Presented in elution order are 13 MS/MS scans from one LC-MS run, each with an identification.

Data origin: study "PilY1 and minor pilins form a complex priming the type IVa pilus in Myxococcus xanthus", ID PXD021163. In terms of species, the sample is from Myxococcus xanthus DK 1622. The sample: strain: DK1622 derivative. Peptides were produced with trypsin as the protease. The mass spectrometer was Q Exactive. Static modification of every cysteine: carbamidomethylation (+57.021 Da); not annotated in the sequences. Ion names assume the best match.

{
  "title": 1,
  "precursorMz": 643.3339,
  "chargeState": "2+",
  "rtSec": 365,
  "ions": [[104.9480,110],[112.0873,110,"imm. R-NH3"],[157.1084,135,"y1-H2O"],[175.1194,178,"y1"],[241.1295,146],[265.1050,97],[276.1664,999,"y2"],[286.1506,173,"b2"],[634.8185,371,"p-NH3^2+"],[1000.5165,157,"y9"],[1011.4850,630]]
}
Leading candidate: REPGQQTVNTR
Match probability: 90%
Theoretical neutral mass: 1284.6535 Da

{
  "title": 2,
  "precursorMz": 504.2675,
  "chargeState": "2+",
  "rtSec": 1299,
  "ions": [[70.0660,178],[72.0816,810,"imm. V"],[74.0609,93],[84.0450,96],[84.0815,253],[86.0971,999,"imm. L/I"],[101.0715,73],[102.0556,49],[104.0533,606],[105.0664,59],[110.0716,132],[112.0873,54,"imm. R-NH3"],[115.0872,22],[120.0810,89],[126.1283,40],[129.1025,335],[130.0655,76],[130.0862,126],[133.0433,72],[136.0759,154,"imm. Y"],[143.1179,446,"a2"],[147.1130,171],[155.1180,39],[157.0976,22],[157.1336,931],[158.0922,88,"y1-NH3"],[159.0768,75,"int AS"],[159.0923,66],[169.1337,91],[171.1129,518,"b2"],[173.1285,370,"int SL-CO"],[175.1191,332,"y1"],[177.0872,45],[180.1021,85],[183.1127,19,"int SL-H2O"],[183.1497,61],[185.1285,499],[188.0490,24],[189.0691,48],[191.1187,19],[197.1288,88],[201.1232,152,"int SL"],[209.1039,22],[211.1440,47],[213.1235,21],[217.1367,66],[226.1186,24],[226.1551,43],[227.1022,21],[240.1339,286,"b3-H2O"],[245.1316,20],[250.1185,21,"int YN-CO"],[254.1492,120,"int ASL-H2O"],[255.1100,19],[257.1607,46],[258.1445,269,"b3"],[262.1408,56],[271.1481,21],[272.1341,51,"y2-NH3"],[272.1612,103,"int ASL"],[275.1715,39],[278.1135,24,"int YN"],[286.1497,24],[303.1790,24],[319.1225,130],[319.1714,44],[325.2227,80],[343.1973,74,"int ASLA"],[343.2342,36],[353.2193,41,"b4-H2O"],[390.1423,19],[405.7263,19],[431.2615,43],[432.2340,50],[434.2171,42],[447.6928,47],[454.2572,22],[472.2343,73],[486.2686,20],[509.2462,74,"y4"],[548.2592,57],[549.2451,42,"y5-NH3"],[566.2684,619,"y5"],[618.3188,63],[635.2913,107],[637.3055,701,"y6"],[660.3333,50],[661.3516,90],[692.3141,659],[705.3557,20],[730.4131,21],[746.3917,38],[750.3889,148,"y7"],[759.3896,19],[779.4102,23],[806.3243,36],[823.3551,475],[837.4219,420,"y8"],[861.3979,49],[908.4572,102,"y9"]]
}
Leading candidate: VASLAGGYNR
Match probability: 99%
Theoretical neutral mass: 1006.5196 Da
Probable co-eluting peptide: ALMGSNMQR (2+), giving b2 185.1285, y2 303.1790, y3 434.2171, y4 548.2592, y5 635.2913, y6 692.3141, y7 823.3551

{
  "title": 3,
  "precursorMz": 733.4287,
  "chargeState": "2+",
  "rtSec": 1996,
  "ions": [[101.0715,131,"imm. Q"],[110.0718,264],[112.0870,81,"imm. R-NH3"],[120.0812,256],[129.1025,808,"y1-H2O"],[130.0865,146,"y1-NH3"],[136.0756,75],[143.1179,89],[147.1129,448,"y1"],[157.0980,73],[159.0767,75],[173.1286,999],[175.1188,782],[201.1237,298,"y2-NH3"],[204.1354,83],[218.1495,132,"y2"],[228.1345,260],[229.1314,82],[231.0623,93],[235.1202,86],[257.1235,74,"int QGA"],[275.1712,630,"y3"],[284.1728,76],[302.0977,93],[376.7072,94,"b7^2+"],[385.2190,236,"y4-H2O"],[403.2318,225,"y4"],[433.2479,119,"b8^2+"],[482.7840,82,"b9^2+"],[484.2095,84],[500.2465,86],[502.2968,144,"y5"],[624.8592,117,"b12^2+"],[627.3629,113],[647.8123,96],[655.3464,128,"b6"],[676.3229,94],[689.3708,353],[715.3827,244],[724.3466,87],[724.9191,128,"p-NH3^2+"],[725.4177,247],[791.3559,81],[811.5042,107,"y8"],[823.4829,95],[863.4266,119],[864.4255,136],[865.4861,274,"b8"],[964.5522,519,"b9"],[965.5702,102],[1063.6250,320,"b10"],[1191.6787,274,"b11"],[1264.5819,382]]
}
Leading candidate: RIAENAPLVVQGAK
Match probability: 99%
Theoretical neutral mass: 1464.8413 Da

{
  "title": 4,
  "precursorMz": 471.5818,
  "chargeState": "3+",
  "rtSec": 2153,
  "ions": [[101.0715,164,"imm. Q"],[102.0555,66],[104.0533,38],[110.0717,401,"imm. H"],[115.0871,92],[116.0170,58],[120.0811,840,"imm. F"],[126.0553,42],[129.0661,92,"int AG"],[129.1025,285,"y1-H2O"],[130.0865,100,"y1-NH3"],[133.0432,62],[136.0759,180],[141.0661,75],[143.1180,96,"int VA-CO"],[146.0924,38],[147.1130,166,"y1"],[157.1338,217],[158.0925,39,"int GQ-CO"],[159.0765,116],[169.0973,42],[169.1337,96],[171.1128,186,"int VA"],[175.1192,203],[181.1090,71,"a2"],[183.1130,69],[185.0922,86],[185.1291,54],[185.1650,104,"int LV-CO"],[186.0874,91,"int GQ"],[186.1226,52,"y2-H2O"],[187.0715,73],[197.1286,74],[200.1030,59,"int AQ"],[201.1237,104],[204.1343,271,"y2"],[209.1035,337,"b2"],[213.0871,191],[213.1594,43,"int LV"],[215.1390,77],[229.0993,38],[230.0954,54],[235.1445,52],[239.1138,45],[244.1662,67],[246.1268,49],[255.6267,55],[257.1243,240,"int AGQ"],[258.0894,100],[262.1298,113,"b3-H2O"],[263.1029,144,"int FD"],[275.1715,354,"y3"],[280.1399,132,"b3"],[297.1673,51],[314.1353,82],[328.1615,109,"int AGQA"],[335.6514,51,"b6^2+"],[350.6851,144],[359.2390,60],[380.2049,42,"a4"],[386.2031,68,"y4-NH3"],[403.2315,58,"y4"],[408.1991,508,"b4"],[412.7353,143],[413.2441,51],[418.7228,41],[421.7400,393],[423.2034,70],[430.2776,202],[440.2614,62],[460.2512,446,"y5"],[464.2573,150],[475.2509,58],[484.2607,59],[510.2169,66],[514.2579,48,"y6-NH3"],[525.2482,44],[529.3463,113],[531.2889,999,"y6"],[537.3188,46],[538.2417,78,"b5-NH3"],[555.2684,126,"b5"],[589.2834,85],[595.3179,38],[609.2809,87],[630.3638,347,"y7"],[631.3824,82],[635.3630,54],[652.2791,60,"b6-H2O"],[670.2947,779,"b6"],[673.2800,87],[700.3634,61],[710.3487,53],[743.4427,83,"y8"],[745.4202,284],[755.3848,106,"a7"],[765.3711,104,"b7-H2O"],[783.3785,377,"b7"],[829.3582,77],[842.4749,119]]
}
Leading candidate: HAAQFDLVAGQAGK
Match probability: 99%
Theoretical neutral mass: 1411.7208 Da

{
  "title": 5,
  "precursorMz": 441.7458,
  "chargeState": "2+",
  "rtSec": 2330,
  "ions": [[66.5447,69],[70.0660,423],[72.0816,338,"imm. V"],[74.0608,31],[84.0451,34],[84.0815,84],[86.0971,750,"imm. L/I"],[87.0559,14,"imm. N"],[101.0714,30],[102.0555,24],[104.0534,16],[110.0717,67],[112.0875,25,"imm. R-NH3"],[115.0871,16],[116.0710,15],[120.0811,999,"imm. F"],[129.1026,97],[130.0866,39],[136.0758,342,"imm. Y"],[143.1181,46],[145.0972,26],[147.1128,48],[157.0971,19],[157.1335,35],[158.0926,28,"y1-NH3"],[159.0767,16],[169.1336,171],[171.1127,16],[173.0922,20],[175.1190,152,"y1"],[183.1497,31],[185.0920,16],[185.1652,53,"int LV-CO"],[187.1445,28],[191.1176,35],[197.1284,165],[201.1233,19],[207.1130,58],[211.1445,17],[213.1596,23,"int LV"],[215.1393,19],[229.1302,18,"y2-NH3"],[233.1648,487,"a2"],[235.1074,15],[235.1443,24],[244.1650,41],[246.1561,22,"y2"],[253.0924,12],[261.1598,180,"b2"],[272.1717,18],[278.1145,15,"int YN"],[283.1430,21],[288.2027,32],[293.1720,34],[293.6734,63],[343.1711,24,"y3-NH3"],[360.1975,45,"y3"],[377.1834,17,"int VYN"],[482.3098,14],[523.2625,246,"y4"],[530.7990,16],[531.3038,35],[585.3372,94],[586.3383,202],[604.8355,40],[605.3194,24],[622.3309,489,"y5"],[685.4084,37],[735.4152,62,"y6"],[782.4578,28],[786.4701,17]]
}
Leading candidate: FLVYNAR
Match probability: 99%
Theoretical neutral mass: 881.4759 Da

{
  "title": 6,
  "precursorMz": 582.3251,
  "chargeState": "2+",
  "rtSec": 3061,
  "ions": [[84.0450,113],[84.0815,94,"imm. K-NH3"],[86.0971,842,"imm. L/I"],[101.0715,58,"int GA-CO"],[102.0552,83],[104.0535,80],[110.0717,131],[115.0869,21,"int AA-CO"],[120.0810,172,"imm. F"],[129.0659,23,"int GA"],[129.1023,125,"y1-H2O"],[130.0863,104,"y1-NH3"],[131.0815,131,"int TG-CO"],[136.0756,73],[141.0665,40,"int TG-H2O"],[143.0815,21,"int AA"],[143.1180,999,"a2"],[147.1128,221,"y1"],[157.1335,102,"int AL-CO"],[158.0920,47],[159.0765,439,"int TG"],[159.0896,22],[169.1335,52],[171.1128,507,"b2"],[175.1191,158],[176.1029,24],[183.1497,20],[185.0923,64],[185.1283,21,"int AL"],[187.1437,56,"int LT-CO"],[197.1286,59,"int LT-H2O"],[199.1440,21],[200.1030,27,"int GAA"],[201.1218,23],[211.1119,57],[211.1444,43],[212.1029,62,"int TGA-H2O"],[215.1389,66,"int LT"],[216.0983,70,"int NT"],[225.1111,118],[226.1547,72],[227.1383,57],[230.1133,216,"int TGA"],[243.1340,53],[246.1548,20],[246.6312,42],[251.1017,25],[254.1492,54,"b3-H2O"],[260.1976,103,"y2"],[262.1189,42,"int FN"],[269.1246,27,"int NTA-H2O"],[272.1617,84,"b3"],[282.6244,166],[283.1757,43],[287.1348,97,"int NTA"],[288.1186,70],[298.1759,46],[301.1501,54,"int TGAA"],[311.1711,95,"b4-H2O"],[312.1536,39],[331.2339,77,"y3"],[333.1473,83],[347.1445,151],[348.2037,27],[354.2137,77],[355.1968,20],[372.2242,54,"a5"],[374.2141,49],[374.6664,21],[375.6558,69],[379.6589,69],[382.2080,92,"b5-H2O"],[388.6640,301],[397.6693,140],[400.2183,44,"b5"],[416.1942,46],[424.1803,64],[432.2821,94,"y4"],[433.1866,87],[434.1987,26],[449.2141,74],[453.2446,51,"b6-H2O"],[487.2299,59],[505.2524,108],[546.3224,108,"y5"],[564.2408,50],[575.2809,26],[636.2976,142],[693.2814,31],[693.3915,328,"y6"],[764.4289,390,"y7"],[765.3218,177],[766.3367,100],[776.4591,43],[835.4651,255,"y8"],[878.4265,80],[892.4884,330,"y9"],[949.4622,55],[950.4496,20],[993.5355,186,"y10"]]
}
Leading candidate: GLTGAAFNTALK
Match probability: 99%
Theoretical neutral mass: 1162.6346 Da

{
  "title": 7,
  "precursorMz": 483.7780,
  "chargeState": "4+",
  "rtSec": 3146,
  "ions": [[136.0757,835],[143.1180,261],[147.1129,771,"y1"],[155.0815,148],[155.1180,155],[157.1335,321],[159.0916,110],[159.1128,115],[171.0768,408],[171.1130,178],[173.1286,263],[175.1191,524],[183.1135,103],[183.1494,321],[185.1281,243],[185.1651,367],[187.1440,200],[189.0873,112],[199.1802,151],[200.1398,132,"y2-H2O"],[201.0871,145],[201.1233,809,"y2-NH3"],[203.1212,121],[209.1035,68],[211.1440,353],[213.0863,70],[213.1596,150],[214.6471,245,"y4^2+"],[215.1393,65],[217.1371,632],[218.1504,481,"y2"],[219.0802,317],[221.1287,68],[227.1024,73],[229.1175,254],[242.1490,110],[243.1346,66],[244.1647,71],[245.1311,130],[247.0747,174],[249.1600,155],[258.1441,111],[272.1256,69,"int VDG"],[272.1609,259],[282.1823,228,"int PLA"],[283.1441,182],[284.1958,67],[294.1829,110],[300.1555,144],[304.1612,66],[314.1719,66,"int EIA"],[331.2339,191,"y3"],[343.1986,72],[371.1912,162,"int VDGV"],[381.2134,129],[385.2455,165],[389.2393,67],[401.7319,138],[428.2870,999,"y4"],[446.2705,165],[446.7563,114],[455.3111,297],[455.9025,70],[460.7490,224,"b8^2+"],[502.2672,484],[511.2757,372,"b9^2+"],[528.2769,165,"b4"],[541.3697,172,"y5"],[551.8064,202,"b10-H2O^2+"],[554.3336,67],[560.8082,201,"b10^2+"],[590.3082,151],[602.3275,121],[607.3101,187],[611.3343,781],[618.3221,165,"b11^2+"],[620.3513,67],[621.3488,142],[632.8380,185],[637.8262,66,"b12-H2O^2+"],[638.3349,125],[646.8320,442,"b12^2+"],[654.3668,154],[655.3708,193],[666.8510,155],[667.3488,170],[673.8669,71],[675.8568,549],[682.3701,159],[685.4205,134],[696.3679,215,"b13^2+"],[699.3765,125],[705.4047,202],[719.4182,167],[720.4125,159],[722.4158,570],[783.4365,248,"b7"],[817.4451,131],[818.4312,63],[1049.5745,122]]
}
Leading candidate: LREEIAAHTVDGVLPLAK
Match probability: 99%
Theoretical neutral mass: 1931.0840 Da

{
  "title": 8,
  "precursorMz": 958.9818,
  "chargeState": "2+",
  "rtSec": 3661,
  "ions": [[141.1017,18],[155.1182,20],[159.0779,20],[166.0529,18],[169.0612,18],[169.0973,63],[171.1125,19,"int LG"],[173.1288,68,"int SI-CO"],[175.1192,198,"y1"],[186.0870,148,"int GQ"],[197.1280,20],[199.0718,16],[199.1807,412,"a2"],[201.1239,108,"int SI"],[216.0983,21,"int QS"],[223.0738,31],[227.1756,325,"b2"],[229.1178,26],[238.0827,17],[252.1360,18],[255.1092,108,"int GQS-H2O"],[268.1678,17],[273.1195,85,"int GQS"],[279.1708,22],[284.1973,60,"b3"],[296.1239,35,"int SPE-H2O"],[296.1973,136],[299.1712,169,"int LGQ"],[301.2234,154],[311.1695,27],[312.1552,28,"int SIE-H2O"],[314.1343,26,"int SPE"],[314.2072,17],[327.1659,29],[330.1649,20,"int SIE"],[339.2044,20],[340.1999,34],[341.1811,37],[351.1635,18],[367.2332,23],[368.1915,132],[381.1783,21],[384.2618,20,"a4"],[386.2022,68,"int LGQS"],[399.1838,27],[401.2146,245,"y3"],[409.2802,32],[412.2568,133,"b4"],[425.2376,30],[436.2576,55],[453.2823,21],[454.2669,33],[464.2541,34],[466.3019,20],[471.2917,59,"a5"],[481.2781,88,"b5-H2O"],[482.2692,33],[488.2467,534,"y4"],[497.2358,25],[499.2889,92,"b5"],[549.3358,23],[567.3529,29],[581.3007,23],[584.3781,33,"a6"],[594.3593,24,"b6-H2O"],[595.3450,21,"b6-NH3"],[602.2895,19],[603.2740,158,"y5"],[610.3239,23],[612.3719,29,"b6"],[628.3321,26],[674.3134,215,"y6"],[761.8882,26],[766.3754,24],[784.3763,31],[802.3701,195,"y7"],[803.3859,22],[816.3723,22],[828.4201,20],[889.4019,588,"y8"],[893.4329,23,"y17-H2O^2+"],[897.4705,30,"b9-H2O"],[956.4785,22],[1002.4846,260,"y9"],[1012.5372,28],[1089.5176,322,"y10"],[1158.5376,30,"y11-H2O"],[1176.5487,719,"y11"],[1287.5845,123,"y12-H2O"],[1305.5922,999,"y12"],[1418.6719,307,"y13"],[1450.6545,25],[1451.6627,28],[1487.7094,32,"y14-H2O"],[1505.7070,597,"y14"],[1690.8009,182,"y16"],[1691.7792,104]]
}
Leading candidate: LLGQSIESSLSQADSPER
Match probability: 99%
Theoretical neutral mass: 1915.9487 Da

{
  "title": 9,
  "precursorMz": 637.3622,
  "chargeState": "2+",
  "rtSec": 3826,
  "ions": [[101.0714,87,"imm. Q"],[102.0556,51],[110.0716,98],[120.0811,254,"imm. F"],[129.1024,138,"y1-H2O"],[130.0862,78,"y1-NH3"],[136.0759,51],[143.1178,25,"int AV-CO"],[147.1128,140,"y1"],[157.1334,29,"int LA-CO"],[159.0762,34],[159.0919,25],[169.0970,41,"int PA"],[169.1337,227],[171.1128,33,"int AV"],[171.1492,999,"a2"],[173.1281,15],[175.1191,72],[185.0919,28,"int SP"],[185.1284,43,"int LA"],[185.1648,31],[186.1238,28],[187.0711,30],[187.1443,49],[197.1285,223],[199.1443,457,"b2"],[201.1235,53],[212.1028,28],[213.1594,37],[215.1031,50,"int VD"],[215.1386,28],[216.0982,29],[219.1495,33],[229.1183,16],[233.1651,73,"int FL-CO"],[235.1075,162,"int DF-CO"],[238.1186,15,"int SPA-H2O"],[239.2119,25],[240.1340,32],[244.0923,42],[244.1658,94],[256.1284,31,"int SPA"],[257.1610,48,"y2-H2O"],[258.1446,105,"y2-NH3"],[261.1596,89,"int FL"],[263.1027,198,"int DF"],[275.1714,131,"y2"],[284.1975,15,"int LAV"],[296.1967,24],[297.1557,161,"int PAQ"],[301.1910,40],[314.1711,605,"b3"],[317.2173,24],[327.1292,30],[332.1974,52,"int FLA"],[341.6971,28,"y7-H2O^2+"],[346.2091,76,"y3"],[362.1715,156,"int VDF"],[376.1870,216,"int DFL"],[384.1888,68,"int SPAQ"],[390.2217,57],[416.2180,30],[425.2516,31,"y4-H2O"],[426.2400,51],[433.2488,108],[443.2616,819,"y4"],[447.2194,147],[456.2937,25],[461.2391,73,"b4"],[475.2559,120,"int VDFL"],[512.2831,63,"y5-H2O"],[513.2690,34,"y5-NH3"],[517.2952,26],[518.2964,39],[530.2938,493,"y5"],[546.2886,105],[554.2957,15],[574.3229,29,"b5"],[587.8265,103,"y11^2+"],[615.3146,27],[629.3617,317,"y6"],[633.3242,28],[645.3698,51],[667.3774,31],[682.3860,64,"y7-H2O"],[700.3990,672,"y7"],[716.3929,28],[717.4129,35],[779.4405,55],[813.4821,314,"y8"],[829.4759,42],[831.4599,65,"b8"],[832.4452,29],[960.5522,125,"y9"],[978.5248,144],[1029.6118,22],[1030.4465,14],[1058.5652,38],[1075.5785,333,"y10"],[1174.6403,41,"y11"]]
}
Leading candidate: VVDFLAVSPAQK
Match probability: 99%
Theoretical neutral mass: 1272.7078 Da
Probable co-eluting peptide: VPVFNTVAEAVK (2+), giving b2 197.1285, b3 296.1967, y3 317.2173, y5 517.2952, y7 717.4129, y9 978.5248

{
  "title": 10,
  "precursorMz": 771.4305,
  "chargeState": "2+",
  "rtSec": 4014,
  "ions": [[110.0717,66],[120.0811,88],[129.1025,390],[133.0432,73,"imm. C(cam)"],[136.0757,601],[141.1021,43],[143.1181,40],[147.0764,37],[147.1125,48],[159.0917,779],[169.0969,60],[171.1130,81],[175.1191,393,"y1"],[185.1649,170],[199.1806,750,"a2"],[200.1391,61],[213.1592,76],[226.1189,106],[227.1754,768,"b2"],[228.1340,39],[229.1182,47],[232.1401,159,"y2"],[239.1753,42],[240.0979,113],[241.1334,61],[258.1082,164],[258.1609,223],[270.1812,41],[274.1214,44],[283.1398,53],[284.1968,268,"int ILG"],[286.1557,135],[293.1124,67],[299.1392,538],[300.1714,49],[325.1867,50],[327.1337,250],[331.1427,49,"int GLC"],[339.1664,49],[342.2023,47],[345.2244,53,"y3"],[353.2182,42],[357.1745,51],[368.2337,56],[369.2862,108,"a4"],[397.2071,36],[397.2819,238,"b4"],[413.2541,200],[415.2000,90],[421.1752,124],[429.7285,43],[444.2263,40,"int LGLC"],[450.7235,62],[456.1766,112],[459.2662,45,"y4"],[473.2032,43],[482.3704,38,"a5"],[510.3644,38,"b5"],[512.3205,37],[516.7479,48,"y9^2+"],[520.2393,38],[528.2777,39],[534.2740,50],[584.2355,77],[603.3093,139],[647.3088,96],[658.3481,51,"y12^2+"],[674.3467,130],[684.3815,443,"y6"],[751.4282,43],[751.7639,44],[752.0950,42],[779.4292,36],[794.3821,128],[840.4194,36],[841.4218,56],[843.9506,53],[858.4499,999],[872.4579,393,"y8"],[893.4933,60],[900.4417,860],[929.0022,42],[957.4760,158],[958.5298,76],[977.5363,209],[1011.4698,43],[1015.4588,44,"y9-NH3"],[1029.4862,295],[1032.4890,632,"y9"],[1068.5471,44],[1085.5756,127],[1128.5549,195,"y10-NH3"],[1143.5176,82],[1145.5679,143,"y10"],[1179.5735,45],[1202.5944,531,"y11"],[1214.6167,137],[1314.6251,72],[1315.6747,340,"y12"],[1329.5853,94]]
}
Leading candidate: IILGLCTSPQNLGR
Match probability: 99%
Theoretical neutral mass: 1540.8395 Da
Probable co-eluting peptide: YYEQVPLNLMDR (2+), giving b2 327.1337, b3 456.1766, y4 534.2740, b4 584.2355, y7 858.4499, y9 1085.5756, y10 1214.6167

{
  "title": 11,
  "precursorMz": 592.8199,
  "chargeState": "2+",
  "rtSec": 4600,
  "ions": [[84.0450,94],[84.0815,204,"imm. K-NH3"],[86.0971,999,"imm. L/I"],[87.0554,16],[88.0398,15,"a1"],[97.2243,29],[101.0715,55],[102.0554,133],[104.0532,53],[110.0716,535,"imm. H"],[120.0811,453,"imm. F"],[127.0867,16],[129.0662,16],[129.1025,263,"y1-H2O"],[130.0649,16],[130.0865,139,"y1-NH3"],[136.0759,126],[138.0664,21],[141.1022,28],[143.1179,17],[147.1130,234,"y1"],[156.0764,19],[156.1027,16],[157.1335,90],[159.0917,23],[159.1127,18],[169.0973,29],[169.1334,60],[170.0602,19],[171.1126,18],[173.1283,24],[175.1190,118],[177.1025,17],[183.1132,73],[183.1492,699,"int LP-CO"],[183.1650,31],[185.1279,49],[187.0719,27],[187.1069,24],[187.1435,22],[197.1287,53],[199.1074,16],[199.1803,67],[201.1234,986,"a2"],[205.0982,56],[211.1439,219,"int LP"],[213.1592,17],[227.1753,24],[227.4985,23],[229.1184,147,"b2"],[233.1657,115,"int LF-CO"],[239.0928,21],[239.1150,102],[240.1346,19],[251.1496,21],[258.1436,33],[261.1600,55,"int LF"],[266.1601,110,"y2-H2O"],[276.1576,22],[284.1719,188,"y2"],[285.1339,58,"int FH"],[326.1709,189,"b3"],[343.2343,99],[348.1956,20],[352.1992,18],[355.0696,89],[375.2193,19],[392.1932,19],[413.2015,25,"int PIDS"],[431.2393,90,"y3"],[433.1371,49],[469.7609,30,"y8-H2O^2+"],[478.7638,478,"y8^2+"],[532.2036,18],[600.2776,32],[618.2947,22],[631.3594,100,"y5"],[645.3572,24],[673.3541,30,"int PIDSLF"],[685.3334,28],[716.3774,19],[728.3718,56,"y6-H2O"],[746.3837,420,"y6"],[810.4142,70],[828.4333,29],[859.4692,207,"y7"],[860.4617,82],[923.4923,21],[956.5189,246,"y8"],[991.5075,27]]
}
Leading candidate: DLPIDSLFHK
Match probability: 99%
Theoretical neutral mass: 1183.6237 Da

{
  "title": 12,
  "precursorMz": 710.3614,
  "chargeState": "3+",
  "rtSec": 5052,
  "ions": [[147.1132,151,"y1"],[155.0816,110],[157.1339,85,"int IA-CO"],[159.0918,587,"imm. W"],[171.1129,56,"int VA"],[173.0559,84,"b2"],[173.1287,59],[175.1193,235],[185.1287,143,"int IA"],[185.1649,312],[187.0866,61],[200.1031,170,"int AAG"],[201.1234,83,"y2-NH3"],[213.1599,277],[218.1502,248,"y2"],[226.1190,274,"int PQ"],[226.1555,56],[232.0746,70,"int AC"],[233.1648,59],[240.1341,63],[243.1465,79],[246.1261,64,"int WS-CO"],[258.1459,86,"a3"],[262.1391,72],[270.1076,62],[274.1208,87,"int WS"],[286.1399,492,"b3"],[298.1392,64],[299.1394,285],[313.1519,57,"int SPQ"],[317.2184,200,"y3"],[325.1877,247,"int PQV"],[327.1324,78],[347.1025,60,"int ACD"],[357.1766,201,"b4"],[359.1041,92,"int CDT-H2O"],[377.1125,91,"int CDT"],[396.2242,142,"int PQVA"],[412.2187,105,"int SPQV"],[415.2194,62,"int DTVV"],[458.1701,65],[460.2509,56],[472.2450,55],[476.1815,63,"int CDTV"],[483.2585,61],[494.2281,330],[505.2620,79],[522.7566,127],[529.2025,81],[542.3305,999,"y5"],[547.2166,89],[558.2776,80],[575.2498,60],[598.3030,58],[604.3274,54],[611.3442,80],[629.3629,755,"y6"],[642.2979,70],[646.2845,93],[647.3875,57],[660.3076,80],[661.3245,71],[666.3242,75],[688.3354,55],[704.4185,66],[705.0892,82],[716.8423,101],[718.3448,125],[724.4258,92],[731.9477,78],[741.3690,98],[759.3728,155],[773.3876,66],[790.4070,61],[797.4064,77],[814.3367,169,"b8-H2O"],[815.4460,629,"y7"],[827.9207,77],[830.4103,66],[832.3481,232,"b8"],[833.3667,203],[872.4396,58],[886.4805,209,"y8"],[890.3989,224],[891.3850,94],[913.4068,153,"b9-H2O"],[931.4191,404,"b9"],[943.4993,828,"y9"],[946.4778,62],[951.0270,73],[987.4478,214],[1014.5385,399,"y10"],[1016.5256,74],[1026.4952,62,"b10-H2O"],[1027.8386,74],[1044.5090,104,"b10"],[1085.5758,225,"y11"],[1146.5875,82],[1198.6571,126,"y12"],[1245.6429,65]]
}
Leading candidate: GDIACDTVVLAAGAWSPQVAK
Match probability: 99%
Theoretical neutral mass: 2128.0623 Da
Probable co-eluting peptide: VLVDANLGWFHQTASTLPGDGSNLGDR (4+), giving y1 175.1193, b2 213.1599, y4 460.2509, y6 661.3245, y7 718.3448, y9 890.3989, y10 987.4478

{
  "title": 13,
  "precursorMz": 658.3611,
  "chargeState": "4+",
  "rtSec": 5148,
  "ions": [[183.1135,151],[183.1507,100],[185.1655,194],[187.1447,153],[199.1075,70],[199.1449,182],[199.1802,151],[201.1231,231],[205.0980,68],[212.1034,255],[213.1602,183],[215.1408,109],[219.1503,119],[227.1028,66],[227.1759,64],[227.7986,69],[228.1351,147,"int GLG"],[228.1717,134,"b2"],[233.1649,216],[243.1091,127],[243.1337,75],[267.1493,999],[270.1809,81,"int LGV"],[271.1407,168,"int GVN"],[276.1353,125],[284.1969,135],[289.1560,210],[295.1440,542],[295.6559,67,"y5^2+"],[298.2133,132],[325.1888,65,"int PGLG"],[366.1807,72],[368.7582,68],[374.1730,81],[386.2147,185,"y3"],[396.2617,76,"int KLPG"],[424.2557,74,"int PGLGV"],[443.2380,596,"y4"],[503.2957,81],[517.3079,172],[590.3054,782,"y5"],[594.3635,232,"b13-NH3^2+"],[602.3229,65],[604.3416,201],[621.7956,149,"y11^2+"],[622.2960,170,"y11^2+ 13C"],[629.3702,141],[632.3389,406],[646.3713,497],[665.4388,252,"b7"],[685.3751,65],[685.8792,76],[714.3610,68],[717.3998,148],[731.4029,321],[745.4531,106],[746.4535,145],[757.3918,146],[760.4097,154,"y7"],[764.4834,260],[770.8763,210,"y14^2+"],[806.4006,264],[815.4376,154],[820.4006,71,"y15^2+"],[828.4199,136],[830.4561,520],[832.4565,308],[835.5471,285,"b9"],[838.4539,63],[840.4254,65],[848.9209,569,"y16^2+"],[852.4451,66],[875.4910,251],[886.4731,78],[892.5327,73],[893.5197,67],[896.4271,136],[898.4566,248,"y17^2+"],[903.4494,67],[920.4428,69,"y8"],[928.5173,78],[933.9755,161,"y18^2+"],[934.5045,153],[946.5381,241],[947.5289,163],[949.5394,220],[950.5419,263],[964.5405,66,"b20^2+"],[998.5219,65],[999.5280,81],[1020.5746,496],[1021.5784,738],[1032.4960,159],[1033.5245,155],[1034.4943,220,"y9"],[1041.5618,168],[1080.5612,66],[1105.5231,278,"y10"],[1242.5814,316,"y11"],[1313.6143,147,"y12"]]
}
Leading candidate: VKLPGLGVAVGVNLAHANCGLFGPNR
Match probability: 90%
Theoretical neutral mass: 2629.4275 Da
Probable co-eluting peptide: VVVLEWTNPECPFVQR (3+), giving b2 199.1449, b3 298.2133, y5 646.3713, y6 806.4006, y8 1032.4960